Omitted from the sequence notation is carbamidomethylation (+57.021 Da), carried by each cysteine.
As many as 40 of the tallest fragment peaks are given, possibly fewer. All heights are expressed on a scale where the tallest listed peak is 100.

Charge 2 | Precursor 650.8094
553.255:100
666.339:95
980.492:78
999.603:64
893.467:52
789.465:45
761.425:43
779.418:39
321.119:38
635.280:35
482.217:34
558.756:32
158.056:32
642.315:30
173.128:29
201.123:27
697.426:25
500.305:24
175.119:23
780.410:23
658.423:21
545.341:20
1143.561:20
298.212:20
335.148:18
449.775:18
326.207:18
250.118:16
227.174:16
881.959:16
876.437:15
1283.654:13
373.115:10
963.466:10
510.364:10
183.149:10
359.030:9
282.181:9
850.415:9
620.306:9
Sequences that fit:
- [Carbamyl]-NYSNLLAFCR: almost certain, 99%
Chemical formula: C56H85N17O17S | Theoretical neutral mass: 1299.6030 Da | Cleavages seen: 9 of 9 | Protein: Metaxin-2 (MTX2, O75431) | Measured neutral mass: 1299.604 Da
Matched peaks:
  158.056 b1
  175.119 y1
  227.174 LL internal
  298.212 LLA internal
  321.119 b2
  335.148 y2
  482.217 y3
  553.255 y4
  635.280 b5
  666.339 y5
  779.418 y6
  876.437 y7-NH3
  893.467 y7
  963.466 y8-NH3
  980.492 y8
  1143.561 y9

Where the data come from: The sample derives from Homo sapiens. The sample: strain: NB4; material: cells; medium: RPMI-1640; method: label-free nanoLC-MS/MS, Q Exactive, Top10 HCD. The proteins had been digested by trypsin. For these spectra the fragmentation method was HCD.